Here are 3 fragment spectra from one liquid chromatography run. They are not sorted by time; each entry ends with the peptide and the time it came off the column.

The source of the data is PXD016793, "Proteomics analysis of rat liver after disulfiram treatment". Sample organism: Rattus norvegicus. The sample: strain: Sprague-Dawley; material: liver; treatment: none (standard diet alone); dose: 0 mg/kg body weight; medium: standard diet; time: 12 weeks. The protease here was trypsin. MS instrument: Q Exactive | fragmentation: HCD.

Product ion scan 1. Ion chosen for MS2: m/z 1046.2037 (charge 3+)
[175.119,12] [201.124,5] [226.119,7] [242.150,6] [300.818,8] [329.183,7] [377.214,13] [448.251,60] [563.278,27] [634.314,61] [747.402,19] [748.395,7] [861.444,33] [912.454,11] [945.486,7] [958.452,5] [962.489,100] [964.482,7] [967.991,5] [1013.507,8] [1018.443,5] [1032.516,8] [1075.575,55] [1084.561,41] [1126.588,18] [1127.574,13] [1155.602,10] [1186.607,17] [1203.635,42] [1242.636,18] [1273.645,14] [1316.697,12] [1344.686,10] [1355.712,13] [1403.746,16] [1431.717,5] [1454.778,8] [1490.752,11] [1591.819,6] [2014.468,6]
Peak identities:
m/z 175.119: y1
m/z 377.214: y3
m/z 448.251: y4
m/z 563.278: y5
m/z 634.314: y6
m/z 747.402: y7
m/z 861.444: y8
m/z 962.489: y9
m/z 1075.575: y10
m/z 1203.635: y11
m/z 1316.697: y12
m/z 1403.746: y13
m/z 1490.752: y14
m/z 1591.819: y15
m/z 912.454: b8
m/z 1013.507: b9
m/z 1126.588: b10
m/z 1273.645: b11
m/z 1344.686: b12
m/z 1431.717: b13
m/z 1186.607: y11-NH3
m/z 201.124: a2
m/z 242.150: internal LQ
m/z 329.183: internal SLQ
Putative peptide: LDKFAAEHTIFASNTSSLQITNIAN[Deamidated]ATTR
Certainty: 0.99
Eluted at 114.8 min

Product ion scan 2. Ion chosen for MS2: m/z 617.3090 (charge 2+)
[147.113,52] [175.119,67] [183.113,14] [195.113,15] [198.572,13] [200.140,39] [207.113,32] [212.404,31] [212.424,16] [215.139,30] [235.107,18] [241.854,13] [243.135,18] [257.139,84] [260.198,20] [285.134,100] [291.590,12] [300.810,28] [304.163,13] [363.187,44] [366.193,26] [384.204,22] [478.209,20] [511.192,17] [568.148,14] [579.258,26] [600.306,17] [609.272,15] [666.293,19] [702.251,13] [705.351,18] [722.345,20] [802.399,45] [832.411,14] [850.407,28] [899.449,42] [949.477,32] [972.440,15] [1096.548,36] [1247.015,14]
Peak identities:
m/z 147.113: y1
m/z 363.187: y3
m/z 478.209: y4
m/z 579.258: y5
m/z 666.293: y6
m/z 850.407: y8
m/z 949.477: y9
m/z 1096.548: y10
m/z 285.134: b2
m/z 384.204: b3
m/z 832.411: y8-H2O
m/z 366.193: b3-H2O
m/z 257.139: a2
Putative peptide: HFVALSTN[Deamidated]TDK
Certainty: 0.99
Eluted at 54.8 min

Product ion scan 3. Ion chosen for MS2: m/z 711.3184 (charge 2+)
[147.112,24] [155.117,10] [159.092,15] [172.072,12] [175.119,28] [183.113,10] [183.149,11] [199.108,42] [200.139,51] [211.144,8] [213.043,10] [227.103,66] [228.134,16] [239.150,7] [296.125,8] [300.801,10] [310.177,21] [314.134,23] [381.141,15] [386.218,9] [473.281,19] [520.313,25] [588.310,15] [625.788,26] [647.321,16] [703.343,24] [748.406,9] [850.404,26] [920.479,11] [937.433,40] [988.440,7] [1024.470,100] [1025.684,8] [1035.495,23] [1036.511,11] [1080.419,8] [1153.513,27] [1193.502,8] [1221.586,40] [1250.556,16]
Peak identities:
m/z 175.119: y1
m/z 473.281: y4
m/z 588.310: y5
m/z 703.343: y6
m/z 850.404: y7
m/z 937.433: y8
m/z 1024.470: y9
m/z 1153.513: y10
m/z 1250.556: y11
m/z 625.788: y11^2
m/z 172.072: b2
m/z 381.141: b4-NH3
m/z 199.108: internal PE-CO
m/z 200.139: internal NL-CO
m/z 227.103: internal PE
m/z 228.134: internal NL
m/z 296.125: internal PES-H2O
m/z 314.134: internal PES
Putative peptide: GNPESSFN[Deamidated]DANLR
Certainty: 0.99
Eluted at 66.4 min